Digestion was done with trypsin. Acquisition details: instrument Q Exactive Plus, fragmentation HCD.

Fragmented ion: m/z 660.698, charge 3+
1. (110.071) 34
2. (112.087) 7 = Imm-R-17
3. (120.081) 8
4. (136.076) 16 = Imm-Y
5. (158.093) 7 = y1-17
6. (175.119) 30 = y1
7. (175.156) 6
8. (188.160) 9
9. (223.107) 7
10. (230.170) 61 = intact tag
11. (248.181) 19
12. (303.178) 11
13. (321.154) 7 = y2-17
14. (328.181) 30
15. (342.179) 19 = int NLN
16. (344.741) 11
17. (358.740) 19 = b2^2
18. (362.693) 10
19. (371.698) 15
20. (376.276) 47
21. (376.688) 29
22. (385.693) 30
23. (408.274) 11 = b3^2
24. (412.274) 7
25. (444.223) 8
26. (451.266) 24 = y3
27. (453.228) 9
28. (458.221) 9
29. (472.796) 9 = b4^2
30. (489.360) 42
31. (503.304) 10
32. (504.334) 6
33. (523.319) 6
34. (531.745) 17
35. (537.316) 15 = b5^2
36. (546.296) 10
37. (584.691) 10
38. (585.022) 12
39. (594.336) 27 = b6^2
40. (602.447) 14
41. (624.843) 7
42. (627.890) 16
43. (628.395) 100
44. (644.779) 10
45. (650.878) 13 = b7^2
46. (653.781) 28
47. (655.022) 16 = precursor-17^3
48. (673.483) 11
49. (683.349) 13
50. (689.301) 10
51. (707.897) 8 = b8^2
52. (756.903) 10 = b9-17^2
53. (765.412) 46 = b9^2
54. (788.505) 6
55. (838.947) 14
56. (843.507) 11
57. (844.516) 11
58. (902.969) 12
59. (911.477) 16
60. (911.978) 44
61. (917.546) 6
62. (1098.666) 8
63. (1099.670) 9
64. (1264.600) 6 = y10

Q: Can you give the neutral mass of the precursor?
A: It is 1979.072 Da, since (m/z − 1.00728) × 3 gives that value.

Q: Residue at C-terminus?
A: Arginine, symbol R.

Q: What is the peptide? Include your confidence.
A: (+229.16)-K(+229.16)EVEENLNDIYR [almost certain, 99%]
Looks chimeric with: (+229.16)-VC(+57.02)GHSYEEDAILK(+229.16), 3+, precursor 660.35. Ions: y1 376.276, y2 489.360, y3 602.447, y4 673.483, b4 683.349, y5 788.505, y6 917.546